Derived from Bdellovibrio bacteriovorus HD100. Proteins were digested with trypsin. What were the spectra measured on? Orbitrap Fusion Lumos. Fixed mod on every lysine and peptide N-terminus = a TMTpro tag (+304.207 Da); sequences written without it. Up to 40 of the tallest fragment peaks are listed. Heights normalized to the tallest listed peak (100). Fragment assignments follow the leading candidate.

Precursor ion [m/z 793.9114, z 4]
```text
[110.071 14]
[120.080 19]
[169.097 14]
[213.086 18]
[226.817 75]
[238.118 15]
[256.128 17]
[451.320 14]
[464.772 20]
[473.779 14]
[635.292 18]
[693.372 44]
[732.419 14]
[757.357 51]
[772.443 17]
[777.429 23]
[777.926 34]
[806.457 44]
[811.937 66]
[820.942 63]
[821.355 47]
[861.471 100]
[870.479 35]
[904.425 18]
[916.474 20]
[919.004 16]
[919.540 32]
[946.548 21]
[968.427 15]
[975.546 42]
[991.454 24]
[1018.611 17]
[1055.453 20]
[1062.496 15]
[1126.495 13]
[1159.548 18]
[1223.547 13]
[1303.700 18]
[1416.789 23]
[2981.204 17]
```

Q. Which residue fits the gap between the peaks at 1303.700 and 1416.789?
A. The gap amounts to 113.089; the matching residue is leucine or isoleucine (L/I) at residue mass 113.084.

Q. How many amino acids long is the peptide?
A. 26 amino acid residues.

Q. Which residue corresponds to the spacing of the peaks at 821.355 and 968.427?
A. Delta = 147.072; match: phenylalanine (F) (residue mass 147.068).

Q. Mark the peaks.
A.
635.29	y5+
821.36	y7+ +GE
968.43	y8+ +F
1055.45	y9+ +S
1126.50	y10+ +A
1223.55	y11+ +P
732.42	b4+
946.55	b6+ +TL
1303.70	b9+ +VEE
1416.79	b10+ +L
777.43	b11++ +H
820.94	b12++ +S
870.48	b13++ +V
919.00	b14++ +P
975.55	b15++ +L
757.36	y7-CH4SO+
904.43	y8-CH4SO+
991.45	y9-CH4SO+
1062.50	y10-CH4SO+
1159.55	y11-CH4SO+
811.94	b12-H2O++
861.47	b13-H2O++
169.10	internal PA
238.12	internal PAS-H2O
256.13	internal PAS
110.07	H immonium
120.08	F immonium
777.93	b11++ iso1

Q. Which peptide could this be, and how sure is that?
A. LANETLVEELHSVPLPASFGENM(ox)QAR - very strong

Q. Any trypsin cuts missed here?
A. Zero.

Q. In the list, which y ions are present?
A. y5, y7, y8, y9, y10 and y11.